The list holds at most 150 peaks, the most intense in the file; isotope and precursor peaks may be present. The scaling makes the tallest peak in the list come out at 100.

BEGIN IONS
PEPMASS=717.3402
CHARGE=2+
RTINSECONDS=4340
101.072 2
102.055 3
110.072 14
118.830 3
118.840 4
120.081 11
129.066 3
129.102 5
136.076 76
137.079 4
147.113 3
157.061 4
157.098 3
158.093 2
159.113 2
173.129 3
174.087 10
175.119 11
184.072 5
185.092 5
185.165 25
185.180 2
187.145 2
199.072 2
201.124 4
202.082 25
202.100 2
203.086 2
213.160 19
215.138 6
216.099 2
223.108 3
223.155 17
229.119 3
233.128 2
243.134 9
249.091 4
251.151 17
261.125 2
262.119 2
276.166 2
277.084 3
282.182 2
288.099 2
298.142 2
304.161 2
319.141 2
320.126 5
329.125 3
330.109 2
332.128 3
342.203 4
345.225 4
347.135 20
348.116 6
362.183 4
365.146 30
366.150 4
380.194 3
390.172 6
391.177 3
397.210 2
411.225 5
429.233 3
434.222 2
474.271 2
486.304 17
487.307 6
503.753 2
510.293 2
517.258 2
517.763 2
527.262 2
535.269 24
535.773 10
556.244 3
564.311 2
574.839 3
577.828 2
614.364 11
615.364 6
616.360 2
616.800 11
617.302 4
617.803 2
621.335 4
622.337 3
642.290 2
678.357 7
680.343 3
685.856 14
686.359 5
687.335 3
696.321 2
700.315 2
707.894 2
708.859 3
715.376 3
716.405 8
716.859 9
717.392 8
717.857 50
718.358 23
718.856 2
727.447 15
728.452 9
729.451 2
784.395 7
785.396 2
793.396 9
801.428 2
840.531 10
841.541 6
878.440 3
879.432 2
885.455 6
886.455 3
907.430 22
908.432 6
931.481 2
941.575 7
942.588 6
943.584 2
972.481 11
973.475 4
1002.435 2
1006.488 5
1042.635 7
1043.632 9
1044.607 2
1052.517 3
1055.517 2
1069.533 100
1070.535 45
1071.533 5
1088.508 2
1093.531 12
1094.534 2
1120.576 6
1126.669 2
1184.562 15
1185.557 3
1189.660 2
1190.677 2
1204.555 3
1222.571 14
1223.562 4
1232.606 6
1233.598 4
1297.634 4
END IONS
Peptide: NSYPSTYFEAVR
Conf.: 99%
Runners-up: none
Mods: none
Chemical formula: C65H92N16O21
Monoisotopic mass: 1432.6623 Da
Backbone bonds with an ion: 9 of 11
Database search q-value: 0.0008
Measured neutral mass: 1432.666 Da
What each peak is: 102.055 [immonium E], 120.081 [immonium F], 136.076 [immonium Y], 137.079 [immonium Y 13C], 157.098 [PS-CO internal], 158.093 [y_1-NH3], 174.087 [a_2], 175.119 [y_1], 184.072 [b_2-H2O], 185.092 [PS internal], 202.082 [b_2], 203.086 [b_2 13C], 233.128 [YP-CO internal], 261.125 [YP internal], 345.225 [y_3], 347.135 [b_3-H2O], 348.116 [b_3-NH3], 365.146 [b_3], 366.150 [b_3 13C], 434.222 [y_7-H2O²⁺], 474.271 [y_4], 535.269 [y_9²⁺], 535.773 [y_9²⁺ 13C], 616.800 [y_10²⁺], 617.302 [y_10²⁺ 13C], 617.803 [y_10²⁺ 13C2], 621.335 [y_5], 622.337 [y_5 13C], 784.395 [y_6], 785.396 [y_6 13C], 885.455 [y_7], 886.455 [y_7 13C], 972.481 [y_8], 1069.533 [y_9], 1070.535 [y_9 13C], 1071.533 [y_9 13C2], 1232.606 [y_10]

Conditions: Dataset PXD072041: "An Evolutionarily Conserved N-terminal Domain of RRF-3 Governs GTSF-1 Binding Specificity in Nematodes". Species in the dataset: Caenorhabditis briggsae and Pristionchus pacificus. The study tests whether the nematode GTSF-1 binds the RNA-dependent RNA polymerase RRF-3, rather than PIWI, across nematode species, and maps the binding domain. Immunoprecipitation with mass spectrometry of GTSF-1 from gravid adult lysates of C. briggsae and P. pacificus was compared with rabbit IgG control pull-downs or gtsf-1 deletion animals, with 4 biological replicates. The sample: material: whole animals (gravid adults); genotype: wild type; treatment: IgG control (rabbit IgG); time: adult; extract: immunoprecipitation. Proteolysis: trypsin. Run on Q Exactive Plus, fragmented with HCD.